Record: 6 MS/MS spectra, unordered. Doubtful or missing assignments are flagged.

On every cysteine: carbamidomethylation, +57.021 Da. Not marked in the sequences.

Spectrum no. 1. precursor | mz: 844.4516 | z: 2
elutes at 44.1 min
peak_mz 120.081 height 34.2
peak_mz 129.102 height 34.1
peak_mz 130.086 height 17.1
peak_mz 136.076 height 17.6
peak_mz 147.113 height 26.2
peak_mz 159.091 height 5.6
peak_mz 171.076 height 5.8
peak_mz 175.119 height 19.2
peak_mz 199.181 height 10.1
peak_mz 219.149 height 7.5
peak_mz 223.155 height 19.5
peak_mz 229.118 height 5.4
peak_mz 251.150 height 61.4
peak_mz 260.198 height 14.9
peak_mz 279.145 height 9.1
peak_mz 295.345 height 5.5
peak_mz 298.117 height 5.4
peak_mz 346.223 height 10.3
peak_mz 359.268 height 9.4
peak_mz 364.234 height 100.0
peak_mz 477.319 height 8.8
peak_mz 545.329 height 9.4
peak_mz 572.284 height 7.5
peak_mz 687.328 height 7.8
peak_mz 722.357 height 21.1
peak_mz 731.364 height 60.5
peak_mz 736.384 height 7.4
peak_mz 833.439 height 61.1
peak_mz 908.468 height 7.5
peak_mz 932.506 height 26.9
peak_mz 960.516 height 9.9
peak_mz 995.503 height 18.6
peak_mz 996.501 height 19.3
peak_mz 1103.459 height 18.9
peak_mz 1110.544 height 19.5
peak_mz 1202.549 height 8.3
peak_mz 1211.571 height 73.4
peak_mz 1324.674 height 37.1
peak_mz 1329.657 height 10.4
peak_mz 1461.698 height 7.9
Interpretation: no peptide assigned

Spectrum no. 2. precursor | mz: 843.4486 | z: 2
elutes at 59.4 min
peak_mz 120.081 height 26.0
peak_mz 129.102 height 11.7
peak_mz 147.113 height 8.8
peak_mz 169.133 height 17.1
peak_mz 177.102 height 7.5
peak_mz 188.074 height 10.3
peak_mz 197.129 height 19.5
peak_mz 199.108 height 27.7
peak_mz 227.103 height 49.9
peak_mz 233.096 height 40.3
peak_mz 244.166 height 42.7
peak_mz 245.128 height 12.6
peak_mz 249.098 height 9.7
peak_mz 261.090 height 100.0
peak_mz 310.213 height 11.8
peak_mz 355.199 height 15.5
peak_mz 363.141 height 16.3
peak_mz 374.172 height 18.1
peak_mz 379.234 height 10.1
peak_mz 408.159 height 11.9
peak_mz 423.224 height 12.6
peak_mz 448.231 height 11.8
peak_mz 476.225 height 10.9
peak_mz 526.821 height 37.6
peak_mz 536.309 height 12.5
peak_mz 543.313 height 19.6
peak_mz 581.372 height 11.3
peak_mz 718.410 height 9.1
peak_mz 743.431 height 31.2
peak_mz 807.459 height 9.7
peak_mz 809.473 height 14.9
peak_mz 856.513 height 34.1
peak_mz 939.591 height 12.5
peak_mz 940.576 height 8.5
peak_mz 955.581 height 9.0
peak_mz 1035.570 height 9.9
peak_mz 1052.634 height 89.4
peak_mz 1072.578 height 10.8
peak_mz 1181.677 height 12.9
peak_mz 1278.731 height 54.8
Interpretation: no peptide assigned

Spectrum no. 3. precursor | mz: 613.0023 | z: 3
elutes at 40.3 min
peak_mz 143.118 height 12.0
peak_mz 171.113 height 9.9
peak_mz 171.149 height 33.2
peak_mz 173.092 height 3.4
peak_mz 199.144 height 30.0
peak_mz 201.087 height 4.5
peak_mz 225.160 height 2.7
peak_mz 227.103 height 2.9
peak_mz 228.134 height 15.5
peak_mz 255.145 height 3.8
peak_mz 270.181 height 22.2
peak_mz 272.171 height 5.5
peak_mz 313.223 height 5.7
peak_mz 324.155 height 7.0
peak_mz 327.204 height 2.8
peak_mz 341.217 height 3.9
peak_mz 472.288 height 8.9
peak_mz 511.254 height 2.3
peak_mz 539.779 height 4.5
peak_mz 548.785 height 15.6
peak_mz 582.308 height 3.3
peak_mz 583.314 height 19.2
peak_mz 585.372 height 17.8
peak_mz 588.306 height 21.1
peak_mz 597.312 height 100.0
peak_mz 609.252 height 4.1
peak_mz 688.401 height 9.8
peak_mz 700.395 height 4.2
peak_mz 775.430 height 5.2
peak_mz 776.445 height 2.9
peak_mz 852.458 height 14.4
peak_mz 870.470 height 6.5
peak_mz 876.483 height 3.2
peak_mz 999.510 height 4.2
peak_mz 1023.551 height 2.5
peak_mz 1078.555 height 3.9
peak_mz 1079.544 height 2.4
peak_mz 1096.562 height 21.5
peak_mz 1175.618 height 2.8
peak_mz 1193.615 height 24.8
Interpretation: GVIGK(prop)YTMDKILTEGR
Posterior probability: 25%
Alternatives: MELQPPEASIAVVSIPR (10%)
Assignments (best match):
peak_mz 143.118 height 12.0 label n/a
peak_mz 171.113 height 9.9 label n/a
peak_mz 171.149 height 33.2 label n/a
peak_mz 173.092 height 3.4 label n/a
peak_mz 199.144 height 30.0 label n/a
peak_mz 201.087 height 4.5 label n/a
peak_mz 225.160 height 2.7 label n/a
peak_mz 227.103 height 2.9 label n/a
peak_mz 228.134 height 15.5 label n/a
peak_mz 255.145 height 3.8 label n/a
peak_mz 270.181 height 22.2 label b3
peak_mz 272.171 height 5.5 label n/a
peak_mz 313.223 height 5.7 label n/a
peak_mz 324.155 height 7.0 label n/a
peak_mz 327.204 height 2.8 label b4
peak_mz 341.217 height 3.9 label n/a
peak_mz 472.288 height 8.9 label n/a
peak_mz 511.254 height 2.3 label b9++
peak_mz 539.779 height 4.5 label n/a
peak_mz 548.785 height 15.6 label n/a
peak_mz 582.308 height 3.3 label y10++
peak_mz 583.314 height 19.2 label n/a
peak_mz 585.372 height 17.8 label n/a
peak_mz 588.306 height 21.1 label n/a
peak_mz 597.312 height 100.0 label n/a
peak_mz 609.252 height 4.1 label n/a
peak_mz 688.401 height 9.8 label y6
peak_mz 700.395 height 4.2 label n/a
peak_mz 775.430 height 5.2 label b7
peak_mz 776.445 height 2.9 label n/a
peak_mz 852.458 height 14.4 label n/a
peak_mz 870.470 height 6.5 label n/a
peak_mz 876.483 height 3.2 label n/a
peak_mz 999.510 height 4.2 label n/a
peak_mz 1023.551 height 2.5 label n/a
peak_mz 1078.555 height 3.9 label n/a
peak_mz 1079.544 height 2.4 label n/a
peak_mz 1096.562 height 21.5 label n/a
peak_mz 1175.618 height 2.8 label n/a
peak_mz 1193.615 height 24.8 label n/a

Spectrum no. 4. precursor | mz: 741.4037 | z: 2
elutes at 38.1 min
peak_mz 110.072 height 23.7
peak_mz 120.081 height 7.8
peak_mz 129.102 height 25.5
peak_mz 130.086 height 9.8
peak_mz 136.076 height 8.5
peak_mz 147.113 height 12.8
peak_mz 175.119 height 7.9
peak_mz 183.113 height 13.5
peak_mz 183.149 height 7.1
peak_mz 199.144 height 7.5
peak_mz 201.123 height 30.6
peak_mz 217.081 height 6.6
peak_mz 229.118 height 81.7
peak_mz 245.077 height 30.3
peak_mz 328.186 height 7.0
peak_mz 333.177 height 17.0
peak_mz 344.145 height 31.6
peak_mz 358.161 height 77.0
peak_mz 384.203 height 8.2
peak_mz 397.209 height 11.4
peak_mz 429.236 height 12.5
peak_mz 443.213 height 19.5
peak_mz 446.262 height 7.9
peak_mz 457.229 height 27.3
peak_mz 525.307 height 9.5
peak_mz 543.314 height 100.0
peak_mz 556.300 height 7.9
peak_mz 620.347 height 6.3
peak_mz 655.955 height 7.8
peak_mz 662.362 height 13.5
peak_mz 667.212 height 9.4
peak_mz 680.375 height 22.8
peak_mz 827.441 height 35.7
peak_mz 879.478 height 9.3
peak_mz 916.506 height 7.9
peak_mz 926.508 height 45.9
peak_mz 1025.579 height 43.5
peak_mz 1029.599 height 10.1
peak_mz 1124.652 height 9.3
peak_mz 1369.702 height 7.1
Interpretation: IDEVVVFHPLGQ(deam)K
Posterior probability: 98%
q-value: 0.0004; Residues whose order the peaks leave open: I1-D2, G11-Q12
Assignments:
peak_mz 110.072 height 23.7 label H immonium
peak_mz 120.081 height 7.8 label F immonium
peak_mz 129.102 height 25.5 label y1-H2O
peak_mz 130.086 height 9.8 label y1-NH3
peak_mz 136.076 height 8.5 label n/a
peak_mz 147.113 height 12.8 label y1
peak_mz 175.119 height 7.9 label n/a
peak_mz 183.113 height 13.5 label n/a
peak_mz 183.149 height 7.1 label n/a
peak_mz 199.144 height 7.5 label int VV
peak_mz 201.123 height 30.6 label a2
peak_mz 217.081 height 6.6 label int DE-CO
peak_mz 229.118 height 81.7 label b2
peak_mz 245.077 height 30.3 label int DE
peak_mz 328.186 height 7.0 label int EVV
peak_mz 333.177 height 17.0 label y3
peak_mz 344.145 height 31.6 label int DEV
peak_mz 358.161 height 77.0 label b3
peak_mz 384.203 height 8.2 label int VFH
peak_mz 397.209 height 11.4 label int PLGQ(deam)
peak_mz 429.236 height 12.5 label y4-NH3
peak_mz 443.213 height 19.5 label int DEVV
peak_mz 446.262 height 7.9 label y4
peak_mz 457.229 height 27.3 label b4
peak_mz 525.307 height 9.5 label n/a
peak_mz 543.314 height 100.0 label y5
peak_mz 556.300 height 7.9 label b5
peak_mz 620.347 height 6.3 label n/a
peak_mz 655.955 height 7.8 label n/a
peak_mz 662.362 height 13.5 label n/a
peak_mz 667.212 height 9.4 label n/a
peak_mz 680.375 height 22.8 label y6
peak_mz 827.441 height 35.7 label y7
peak_mz 879.478 height 9.3 label n/a
peak_mz 916.506 height 7.9 label n/a
peak_mz 926.508 height 45.9 label y8
peak_mz 1025.579 height 43.5 label y9
peak_mz 1029.599 height 10.1 label n/a
peak_mz 1124.652 height 9.3 label y10
peak_mz 1369.702 height 7.1 label n/a

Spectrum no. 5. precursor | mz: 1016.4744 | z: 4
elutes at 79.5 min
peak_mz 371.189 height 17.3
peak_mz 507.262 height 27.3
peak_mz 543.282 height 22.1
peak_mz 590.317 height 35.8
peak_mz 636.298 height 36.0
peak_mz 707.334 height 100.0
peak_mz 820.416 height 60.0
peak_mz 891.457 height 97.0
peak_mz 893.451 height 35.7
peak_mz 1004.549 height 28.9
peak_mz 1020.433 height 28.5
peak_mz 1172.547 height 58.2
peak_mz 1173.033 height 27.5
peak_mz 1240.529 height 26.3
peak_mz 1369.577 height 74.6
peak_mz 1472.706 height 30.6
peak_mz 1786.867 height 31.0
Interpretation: YHDADVTAFGYEPGQM(ox)AGCPAAFVADDALIALAESCIK isolated at M+2
Posterior probability: 45%
Alternatives: YHDADVTAFGYEP(ox)GQMAGCPAAFVADDALIALAESCIK isolated at M+2 (15%)
Assignments (best match):
peak_mz 371.189 height 17.3 label n/a
peak_mz 507.262 height 27.3 label y4
peak_mz 543.282 height 22.1 label n/a
peak_mz 590.317 height 35.8 label n/a
peak_mz 636.298 height 36.0 label y5
peak_mz 707.334 height 100.0 label y6
peak_mz 820.416 height 60.0 label y7
peak_mz 891.457 height 97.0 label y8
peak_mz 893.451 height 35.7 label n/a
peak_mz 1004.549 height 28.9 label y9
peak_mz 1020.433 height 28.5 label b9
peak_mz 1172.547 height 58.2 label n/a
peak_mz 1173.033 height 27.5 label n/a
peak_mz 1240.529 height 26.3 label b11
peak_mz 1369.577 height 74.6 label b12
peak_mz 1472.706 height 30.6 label y14-NH3
peak_mz 1786.867 height 31.0 label n/a

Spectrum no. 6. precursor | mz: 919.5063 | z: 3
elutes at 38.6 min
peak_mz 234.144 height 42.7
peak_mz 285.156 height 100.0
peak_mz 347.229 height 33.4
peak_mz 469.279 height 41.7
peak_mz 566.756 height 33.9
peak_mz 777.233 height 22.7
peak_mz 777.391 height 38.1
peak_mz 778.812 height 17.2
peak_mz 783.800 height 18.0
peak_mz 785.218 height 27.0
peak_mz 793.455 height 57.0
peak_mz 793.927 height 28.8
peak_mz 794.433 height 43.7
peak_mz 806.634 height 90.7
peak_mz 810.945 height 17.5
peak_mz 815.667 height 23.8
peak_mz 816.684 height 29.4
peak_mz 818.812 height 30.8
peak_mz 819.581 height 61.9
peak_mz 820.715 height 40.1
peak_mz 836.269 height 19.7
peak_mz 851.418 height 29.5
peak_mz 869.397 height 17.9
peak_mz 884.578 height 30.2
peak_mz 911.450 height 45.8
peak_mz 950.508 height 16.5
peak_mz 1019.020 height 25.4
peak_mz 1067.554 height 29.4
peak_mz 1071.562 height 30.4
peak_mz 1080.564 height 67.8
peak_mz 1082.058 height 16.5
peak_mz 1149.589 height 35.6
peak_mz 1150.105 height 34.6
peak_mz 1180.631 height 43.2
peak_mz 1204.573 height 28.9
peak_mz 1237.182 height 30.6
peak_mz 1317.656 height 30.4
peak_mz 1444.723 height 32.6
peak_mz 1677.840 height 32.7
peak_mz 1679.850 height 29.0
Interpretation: GQVLAKPGSIKPHTQFD(me)SEVYILSK
Posterior probability: 25%
Alternatives: GQVLAKPGSIKPHTQFDSE(me)VYILSK (15%)
Assignments (best match):
peak_mz 234.144 height 42.7 label y2
peak_mz 285.156 height 100.0 label b3
peak_mz 347.229 height 33.4 label y3
peak_mz 469.279 height 41.7 label b5
peak_mz 566.756 height 33.9 label n/a
peak_mz 777.233 height 22.7 label n/a
peak_mz 777.391 height 38.1 label n/a
peak_mz 778.812 height 17.2 label n/a
peak_mz 783.800 height 18.0 label n/a
peak_mz 785.218 height 27.0 label n/a
peak_mz 793.455 height 57.0 label n/a
peak_mz 793.927 height 28.8 label n/a
peak_mz 794.433 height 43.7 label n/a
peak_mz 806.634 height 90.7 label n/a
peak_mz 810.945 height 17.5 label n/a
peak_mz 815.667 height 23.8 label n/a
peak_mz 816.684 height 29.4 label n/a
peak_mz 818.812 height 30.8 label n/a
peak_mz 819.581 height 61.9 label n/a
peak_mz 820.715 height 40.1 label n/a
peak_mz 836.269 height 19.7 label n/a
peak_mz 851.418 height 29.5 label n/a
peak_mz 869.397 height 17.9 label n/a
peak_mz 884.578 height 30.2 label n/a
peak_mz 911.450 height 45.8 label n/a
peak_mz 950.508 height 16.5 label n/a
peak_mz 1019.020 height 25.4 label n/a
peak_mz 1067.554 height 29.4 label y9
peak_mz 1071.562 height 30.4 label y19-H2O++
peak_mz 1080.564 height 67.8 label y19++
peak_mz 1082.058 height 16.5 label n/a
peak_mz 1149.589 height 35.6 label n/a
peak_mz 1150.105 height 34.6 label n/a
peak_mz 1180.631 height 43.2 label n/a
peak_mz 1204.573 height 28.9 label n/a
peak_mz 1237.182 height 30.6 label n/a
peak_mz 1317.656 height 30.4 label n/a
peak_mz 1444.723 height 32.6 label n/a
peak_mz 1677.840 height 32.7 label y14
peak_mz 1679.850 height 29.0 label n/a

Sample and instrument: Digestion was done with trypsin. Spectra were recorded on Q Exactive HF using HCD fragmentation.